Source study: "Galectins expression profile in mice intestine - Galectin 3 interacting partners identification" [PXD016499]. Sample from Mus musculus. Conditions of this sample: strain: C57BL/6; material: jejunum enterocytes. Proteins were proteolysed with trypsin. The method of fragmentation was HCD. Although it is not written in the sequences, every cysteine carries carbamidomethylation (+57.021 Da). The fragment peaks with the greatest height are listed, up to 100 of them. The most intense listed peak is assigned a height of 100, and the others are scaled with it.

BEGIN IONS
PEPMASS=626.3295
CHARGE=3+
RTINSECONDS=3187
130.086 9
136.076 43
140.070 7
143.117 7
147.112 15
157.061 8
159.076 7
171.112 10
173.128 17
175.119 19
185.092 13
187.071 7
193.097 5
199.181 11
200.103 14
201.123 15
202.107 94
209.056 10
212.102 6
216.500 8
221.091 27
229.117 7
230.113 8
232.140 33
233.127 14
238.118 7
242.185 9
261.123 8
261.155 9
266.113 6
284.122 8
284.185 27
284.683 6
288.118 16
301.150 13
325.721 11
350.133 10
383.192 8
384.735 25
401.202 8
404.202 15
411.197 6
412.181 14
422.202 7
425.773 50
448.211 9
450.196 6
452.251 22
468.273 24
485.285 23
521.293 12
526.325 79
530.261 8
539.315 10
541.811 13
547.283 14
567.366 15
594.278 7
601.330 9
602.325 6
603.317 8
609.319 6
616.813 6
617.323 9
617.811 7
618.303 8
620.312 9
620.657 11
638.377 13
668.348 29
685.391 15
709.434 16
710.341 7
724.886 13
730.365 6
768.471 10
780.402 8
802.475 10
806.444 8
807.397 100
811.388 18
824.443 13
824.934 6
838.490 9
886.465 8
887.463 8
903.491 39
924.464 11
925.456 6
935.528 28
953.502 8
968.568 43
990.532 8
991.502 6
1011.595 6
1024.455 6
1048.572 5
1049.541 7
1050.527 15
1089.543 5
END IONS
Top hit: QTAQISAELKPYVTDGR - confident, 99%
Mods: none | Monoisotopic mass: 1875.9690 Da | Precursor error: -1.3 ppm | Bond coverage: 11 of 16 | Source protein: Oxidoreductase NAD-binding domain-containing protein 1 (Oxnad1, Q8VE38) | Neutral mass: 1875.967 Da | Residues the ladder does not order: Q1-T2, S6-E8, L9-K10, T14-D15
Marked peaks:
Y immonium	136.076
y1	175.119
b2-18	212.102
b2	230.113
y2	232.140
b3-17	284.122
SAE internal	288.118
b3	301.150
ISAE internal	401.202
y7^2+	404.202
b4-18	411.197
b4-17	412.181
y4	448.211
y5-17	530.261
y5	547.283
prec-17^3+	620.657
y12^2+	668.348
y6	710.341
y13^2+	724.886
y14-17^2+	780.402
y7	807.397
b8-18	811.388
y15^2+	824.443
b9-17	925.456
y9	1048.572